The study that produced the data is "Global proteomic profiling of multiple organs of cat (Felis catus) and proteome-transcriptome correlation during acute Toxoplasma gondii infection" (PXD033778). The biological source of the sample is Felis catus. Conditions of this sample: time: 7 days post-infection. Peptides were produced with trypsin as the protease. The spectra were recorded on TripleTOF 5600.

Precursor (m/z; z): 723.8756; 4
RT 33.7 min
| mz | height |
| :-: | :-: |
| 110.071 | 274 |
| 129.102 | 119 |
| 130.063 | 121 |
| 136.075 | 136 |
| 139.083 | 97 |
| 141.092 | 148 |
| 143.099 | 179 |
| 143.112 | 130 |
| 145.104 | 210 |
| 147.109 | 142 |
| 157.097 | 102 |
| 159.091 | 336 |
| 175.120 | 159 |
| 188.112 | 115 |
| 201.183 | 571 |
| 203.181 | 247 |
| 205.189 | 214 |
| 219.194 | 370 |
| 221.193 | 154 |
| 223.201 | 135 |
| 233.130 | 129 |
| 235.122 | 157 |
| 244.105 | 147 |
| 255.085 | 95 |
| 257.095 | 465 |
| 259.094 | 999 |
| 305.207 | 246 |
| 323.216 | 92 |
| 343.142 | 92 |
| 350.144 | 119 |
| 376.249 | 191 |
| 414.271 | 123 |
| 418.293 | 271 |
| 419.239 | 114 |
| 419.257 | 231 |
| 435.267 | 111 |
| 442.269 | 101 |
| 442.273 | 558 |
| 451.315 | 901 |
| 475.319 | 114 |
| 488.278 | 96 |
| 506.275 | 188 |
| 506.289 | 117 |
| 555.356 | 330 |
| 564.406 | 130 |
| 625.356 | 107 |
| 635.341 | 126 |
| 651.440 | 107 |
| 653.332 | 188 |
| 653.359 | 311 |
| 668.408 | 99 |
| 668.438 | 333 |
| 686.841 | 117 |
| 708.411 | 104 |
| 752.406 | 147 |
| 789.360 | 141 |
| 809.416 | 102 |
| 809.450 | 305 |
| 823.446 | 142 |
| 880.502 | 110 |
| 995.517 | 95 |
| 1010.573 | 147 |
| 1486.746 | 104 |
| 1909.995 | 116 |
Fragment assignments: 136.075 [immonium Y], 159.091 [immonium W], 419.257 [b1], 451.315 [y1], 488.278 [b2-18], 506.289 [b2], 564.406 [y2], 625.356 [a3], 635.341 [b3-18], 651.440 [y3], 653.359 [b3], 809.450 [b5]
Possible peptides: {"(itraq8)-NSFVGWNTDWRPYADQSIK(itraq8)": "90%"}
Modifications: an iTRAQ 8-plex tag on the N-terminus and an iTRAQ 8-plex tag on K19 | Chemical formula: C118[13C]14H194N34[15N]2O37 | Monoisotopic mass: 2891.4816 Da | Intensity explained: 22% | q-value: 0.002 | Observed mass: 2891.473 Da | Residues whose order the peaks leave open: V4-G5, W6-Q16